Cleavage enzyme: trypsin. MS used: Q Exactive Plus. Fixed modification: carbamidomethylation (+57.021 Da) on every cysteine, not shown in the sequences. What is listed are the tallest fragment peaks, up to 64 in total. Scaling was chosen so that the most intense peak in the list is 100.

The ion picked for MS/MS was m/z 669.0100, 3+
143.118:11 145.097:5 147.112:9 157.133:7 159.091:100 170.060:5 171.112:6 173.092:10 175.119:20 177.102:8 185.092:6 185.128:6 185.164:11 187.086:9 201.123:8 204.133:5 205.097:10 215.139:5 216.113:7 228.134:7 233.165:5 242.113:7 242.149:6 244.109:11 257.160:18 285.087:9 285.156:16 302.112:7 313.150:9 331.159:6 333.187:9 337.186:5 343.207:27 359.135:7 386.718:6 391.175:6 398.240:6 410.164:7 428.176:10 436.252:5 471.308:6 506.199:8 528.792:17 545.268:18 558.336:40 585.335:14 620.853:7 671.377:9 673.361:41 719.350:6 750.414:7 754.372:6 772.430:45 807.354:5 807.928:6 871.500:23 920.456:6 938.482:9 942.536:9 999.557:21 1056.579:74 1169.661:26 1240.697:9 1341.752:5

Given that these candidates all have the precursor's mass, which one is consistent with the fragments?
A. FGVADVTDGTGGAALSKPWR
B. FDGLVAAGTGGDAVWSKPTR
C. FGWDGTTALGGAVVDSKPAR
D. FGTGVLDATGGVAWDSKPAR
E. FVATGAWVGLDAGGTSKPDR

Answer: C
Matching b and y ions: 2 for A, 1 for B, 25 for C, 7 for D and 1 for E.

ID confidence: secure, 99%
Fragment assignments:
immonium W	159.091
y11	1056.579
y7	772.430
y6	673.361
y5	558.336
y3	343.207
y12	1169.661
y8	871.500
y10	999.557
y1	175.119
y11++	528.792
int. GGAV	285.156
y12++	585.335
int. GW	244.109
int. LG-CO	143.118
b2	205.097
int. TA	173.092
y9	942.536
y14++	671.377
int. DSK-H2O	313.150
y13	1240.697
b2-H2O	187.086
a2	177.102
b4	506.199
int. WD	302.112
int. LGG	228.134
int. AL-CO	157.133
int. GWD	359.135
int. GW-CO	216.113
y16++	750.414
y13++	620.853
b3	391.175
int. DSK	331.159
y7++	386.718
y4	471.308
int. LG	171.112
y17++	807.928
int. ALG	242.149
int. AL	185.128
y14	1341.752
int. TA-CO	145.097
y6++	337.186
y8++	436.252